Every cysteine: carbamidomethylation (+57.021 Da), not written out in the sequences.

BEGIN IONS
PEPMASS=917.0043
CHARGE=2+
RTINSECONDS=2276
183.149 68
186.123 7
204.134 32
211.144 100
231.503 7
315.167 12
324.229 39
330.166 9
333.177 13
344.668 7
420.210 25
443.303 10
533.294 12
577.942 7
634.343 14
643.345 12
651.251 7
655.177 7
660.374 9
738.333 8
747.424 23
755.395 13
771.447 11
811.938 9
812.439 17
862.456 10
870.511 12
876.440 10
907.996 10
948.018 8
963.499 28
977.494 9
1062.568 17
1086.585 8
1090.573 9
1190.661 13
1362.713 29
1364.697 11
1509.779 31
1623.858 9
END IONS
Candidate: PIIFGDKVTDLTLSEGK
Confidence in the match: 99%
Modifications: none
Chemical formula: C83H137N19O27
Theoretical neutral mass: 1831.9931 Da
Explained intensity: 83%
Bond coverage: 13 of 16
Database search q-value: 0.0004
Protein match: Hypothetical lipoprotein (Fjoh_0405, A5FMX3)
Organism: Flavobacterium johnsoniae
Order not shown by the fragments: P1-I2, G5-D6, G16-K17
Matched peaks: 183.15 = a2+, 186.12 = y2-H2O+, 204.13 = y2+, 211.14 = b2+, 315.17 = y3-H2O+, 324.23 = b3+, 330.17 = int. TDL, 333.18 = y3+, 420.21 = y4+, 533.29 = y5+, 634.34 = y6+, 643.35 = b6+, 747.42 = y7+, 755.40 = y14++, 771.45 = b7+, 811.94 = y15++, 812.44 = y15++ iso1, 862.46 = y8+, 870.51 = b8+, 908.00 = precursor-H2O++, 963.50 = y9+, 1062.57 = y10+, 1086.59 = b10+, 1190.66 = y11+, 1362.71 = y13+, 1509.78 = y14+

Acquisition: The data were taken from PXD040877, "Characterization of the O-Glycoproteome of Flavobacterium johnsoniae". The material is from Flavobacterium johnsoniae UW101. enzyme=trypsin. These spectra were measured on Orbitrap Fusion Lumos.